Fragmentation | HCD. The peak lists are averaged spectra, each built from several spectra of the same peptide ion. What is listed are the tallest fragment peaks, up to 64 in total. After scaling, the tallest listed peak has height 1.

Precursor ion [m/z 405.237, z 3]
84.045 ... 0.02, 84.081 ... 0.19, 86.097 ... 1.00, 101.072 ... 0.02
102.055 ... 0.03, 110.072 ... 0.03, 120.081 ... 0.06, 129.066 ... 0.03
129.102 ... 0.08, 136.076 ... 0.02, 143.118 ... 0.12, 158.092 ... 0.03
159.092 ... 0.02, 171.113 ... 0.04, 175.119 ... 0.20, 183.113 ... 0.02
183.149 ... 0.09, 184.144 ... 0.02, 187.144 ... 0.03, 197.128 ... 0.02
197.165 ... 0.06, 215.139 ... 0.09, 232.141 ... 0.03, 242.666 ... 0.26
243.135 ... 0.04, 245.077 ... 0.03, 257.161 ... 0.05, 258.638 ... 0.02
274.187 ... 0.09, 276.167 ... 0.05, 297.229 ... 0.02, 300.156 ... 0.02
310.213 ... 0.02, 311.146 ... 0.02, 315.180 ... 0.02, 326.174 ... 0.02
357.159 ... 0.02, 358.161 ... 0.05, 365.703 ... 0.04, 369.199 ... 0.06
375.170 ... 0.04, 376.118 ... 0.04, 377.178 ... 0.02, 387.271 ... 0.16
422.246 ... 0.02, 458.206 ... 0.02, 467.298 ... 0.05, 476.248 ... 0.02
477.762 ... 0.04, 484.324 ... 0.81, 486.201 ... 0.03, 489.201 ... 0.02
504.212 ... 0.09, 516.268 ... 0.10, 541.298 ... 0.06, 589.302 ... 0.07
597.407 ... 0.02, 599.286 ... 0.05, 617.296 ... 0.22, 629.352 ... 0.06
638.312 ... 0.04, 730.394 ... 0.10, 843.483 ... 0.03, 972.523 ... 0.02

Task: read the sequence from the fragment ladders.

Precursor m/z 405.237, charge 3+, neutral mass 1212.689 Da.

We read the y series from the C-terminus, starting from water plus a proton (19.018):
y1 175.119: +156.101 = R
y2 274.187: +99.068 = V
y3 387.271: +113.084 = L/I
y4 484.324: +97.053 = P
y5 597.407: +113.083 = L/I
From the last y ion to the whole peptide (MH+): 616.29 = residues left unassigned

Beginning at a proton (1.007), read the b ions from the N-terminus:
b ion 375.170: +374.163 = residues left unassigned
b ion 504.212: +129.042 = E
b ion 617.296: +113.084 = L/I

Combined: (374.163 Da)ELLPLVR. These steps give only the mass of each gap. L is written for L/I.

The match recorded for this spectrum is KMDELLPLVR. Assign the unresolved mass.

374.163 Da is KMD, whose residues add up to 374.162.
The peptide's calculated mass is 1212.690 Da.

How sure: 0.99
Assigned peaks:
mz,ion
84.045,imm(E-H2O)
84.081,imm(K-NH3)
86.097,imm(L/I)
102.055,imm(E)
158.092,y1-NH3
175.119,y1
215.139,internal-EL-CO
242.666,y4 2+
243.135,internal-EL
245.077,internal-DE
257.161,y2-NH3
274.187,y2
310.213,internal-PLV
357.159,b3-H2O
358.161,internal-DEL
375.170,b3
376.118,internal-MDE
387.271,y3
467.298,y4-NH3
484.324,y4
486.201,b4-H2O
489.201,internal-MDEL
504.212,b4
589.302,a5
597.407,y5
599.286,b5-H2O
617.296,b5